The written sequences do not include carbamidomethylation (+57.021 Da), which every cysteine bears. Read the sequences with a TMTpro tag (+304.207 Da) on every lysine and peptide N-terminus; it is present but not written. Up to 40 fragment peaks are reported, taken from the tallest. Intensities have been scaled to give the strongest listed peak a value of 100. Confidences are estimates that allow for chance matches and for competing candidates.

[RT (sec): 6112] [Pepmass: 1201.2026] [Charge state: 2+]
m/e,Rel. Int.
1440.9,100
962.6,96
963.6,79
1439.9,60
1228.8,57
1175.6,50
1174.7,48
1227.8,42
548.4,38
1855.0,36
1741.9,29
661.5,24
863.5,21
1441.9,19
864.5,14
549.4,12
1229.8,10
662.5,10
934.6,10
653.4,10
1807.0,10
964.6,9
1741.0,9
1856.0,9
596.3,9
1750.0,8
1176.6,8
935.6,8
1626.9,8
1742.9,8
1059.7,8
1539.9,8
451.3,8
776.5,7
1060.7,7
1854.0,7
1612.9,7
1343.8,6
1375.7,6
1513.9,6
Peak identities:
ion	m/z
y1	451.3
y2	548.4
y2 13C	549.4
b3	596.3
b4	653.4
y3	661.5
y3 13C	662.5
y4	776.5
b6	863.5
b6 13C	864.5
a7	934.6
b7	962.6
b9	1174.7
y9	1227.8
y11	1439.9
b15	1741.0
b16	1854.0
Peptide matches:
1. AGYGPLVPDPAGLLDLPK: 99%
Mods: only the fixed ones
Elemental formula: C100[13C]14H183N21[15N]4O30
Calculated mass: 2400.3914 Da
Matched intensity: 46%
Backbone bonds with an ion: 9 of 17
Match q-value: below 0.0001
Organism: Streptomyces formicae

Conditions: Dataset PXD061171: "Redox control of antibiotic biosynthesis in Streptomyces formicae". The material is from Streptomyces formicae. Sample conditions: material: whole-cell biomass; medium: SFM agar; time: 5 days growth. Proteins were proteolysed with trypsin. Instrument: Orbitrap Eclipse, CID. Expect fragment mass errors of up to 0.5 m/z.